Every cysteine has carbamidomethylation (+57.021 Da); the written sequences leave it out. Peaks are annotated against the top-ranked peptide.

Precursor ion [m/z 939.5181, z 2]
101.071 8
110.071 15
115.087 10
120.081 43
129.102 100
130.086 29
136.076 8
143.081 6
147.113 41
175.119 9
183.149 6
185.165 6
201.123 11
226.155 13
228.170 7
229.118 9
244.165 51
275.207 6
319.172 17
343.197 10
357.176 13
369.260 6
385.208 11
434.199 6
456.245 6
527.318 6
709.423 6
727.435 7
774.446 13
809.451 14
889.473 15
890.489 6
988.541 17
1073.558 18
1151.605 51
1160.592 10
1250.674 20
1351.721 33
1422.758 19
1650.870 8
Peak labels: 175.119 [y1], 319.172 [y3], 434.199 [y4], 774.446 [y7], 889.473 [y8], 988.541 [y9], 1151.605 [y10], 1250.674 [y11], 1351.721 [y12], 1422.758 [y13], 1650.870 [y15], 228.170 [b2], 343.197 [b3], 527.318 [b5], 727.435 [b7], 890.489 [b8], 709.423 [b7-H2O], 136.076 [imm Y]
Top candidate: VKDLATVYVDVLKDSGR
Est. probability: 0.98
Lower-ranked matches: none
Modified residues: none
Elemental formula: C83H140N22O27
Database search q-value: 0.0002
Measured neutral mass: 1877.022 Da

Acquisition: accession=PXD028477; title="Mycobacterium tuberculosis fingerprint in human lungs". Organisms in this study: Homo sapiens and Mycobacterium tuberculosis H37Rv. Recorded for this sample: material: exhaled breath condensate; extract: total protein, trypsin digest. Digest: trypsin. Tandem mass spectra were obtained on Q Exactive HF-X.